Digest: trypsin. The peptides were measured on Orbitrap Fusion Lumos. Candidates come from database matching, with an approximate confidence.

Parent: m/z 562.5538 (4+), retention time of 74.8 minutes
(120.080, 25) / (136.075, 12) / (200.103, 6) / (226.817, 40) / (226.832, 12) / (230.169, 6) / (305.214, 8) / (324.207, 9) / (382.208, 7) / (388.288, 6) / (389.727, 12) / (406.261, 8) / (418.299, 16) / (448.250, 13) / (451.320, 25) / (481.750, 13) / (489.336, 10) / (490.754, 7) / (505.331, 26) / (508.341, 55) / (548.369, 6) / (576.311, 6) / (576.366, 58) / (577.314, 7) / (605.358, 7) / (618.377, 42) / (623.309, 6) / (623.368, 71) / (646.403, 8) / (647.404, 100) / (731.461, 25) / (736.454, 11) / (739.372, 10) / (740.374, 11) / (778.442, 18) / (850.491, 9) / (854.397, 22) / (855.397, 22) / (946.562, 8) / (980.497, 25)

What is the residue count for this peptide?
Residues: 17.

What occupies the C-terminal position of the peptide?
K, lysine.

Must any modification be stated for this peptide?
Yes, the peptide has a TMTpro tag on the N-terminus and a TMTpro tag on K17.

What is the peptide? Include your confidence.
(tmtpro)-TVAAMSDFAAGANIDGK(tmtpro), 0.99

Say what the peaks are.
120.080 [imm. F] | 200.103 [AAG internal] | 305.214 [whole tag] | 406.261 [b1] | 451.320 [y1] | 505.331 [b2] | 508.341 [y2] | 548.369 [a3] | 576.366 [b3] | 605.358 [y3-H2O] | 623.368 [y3] | 647.404 [b4] | 736.454 [y4] | 778.442 [b5] | 850.491 [y5] | 980.497 [b7]
Probable second peptide in the scan: (tmtpro)-LAELVDYQSVSR (3+, m/z 561.98): 448.250 [y4] | 489.336 [b2] | 576.311 [y5] | 618.377 [b3] | 731.461 [b4] | 739.372 [y6] | 854.397 [y7]